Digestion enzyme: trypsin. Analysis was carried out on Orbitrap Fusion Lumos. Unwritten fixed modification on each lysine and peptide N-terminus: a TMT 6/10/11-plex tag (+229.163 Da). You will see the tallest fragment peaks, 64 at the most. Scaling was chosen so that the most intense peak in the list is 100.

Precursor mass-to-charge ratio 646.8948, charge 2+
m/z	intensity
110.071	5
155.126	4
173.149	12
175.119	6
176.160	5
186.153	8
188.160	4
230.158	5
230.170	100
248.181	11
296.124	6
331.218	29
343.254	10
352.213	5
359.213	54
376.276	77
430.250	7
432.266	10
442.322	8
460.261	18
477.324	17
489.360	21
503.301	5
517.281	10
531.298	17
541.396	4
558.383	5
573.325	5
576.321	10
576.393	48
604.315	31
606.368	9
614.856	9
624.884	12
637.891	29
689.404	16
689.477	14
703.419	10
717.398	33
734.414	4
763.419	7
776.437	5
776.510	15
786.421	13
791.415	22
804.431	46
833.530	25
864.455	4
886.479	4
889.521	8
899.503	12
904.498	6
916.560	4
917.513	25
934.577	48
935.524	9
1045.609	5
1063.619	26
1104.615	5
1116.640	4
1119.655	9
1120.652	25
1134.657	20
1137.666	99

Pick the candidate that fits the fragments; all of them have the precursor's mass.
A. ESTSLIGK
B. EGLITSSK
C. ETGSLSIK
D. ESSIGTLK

C, sequence ETGSLSIK. Ion types: b and y; matched: 4 for A, 4 for B, 14 for C and 6 for D.

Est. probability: 0.99
Ions assigned:
376.276  y1
489.360  y2
576.393  y3
689.477  y4
776.510  y5
833.530  y6
934.577  y7
359.213  b1
460.261  b2
517.281  b3
604.315  b4
717.398  b5
804.431  b6
917.513  b7
558.383  y3-H2O
916.560  y7-H2O
786.421  b6-H2O
899.503  b7-H2O
331.218  a1
432.266  a2
576.321  a4
689.404  a5
776.437  a6
889.521  a7
637.891  p-H2O^2+
230.170  cleaved tag